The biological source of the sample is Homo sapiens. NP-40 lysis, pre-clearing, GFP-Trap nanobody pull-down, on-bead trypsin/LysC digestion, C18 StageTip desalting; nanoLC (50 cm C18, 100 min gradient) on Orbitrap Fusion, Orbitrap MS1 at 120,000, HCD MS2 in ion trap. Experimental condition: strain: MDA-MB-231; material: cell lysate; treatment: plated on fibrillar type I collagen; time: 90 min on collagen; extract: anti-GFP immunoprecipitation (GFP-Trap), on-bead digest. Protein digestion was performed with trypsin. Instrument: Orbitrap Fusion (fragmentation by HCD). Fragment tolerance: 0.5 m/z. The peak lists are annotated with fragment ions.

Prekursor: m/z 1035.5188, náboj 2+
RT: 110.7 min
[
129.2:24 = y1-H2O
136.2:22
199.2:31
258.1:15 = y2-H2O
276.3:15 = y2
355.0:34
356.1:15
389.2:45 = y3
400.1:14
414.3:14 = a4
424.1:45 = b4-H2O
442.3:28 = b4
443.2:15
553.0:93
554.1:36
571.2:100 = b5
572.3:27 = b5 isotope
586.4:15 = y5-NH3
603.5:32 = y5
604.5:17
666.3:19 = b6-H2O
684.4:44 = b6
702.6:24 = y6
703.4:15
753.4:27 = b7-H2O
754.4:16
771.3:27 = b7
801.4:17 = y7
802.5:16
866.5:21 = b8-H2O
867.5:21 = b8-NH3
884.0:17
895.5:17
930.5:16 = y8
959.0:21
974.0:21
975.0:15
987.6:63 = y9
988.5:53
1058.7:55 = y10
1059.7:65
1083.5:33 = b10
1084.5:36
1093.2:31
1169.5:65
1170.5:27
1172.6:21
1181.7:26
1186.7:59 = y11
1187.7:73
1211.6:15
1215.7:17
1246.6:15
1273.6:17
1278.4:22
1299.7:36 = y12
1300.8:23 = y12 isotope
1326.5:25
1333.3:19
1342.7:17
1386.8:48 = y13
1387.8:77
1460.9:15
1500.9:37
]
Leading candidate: [-17.0265]-QENSELSLQAGEVVDVIEK (confidence 99%)
PTMs: cyclisation to pyroglutamate on the N-terminus
Elemental formula: C88H144N22O35
Theoretical neutral mass: 2069.0164 Da
Share of listed intensity explained: 45%
Bonds covered: 13 of 18
From protein: SH3 and PX domain-containing protein 2A (SH3PXD2A, Q5TCZ1)
Protein positions: 180-198
Protein's organism: Homo sapiens
Measured neutral mass: 2069.023 Da
Stretches of unproven order: Q1-S4, D15-V16, E18-K19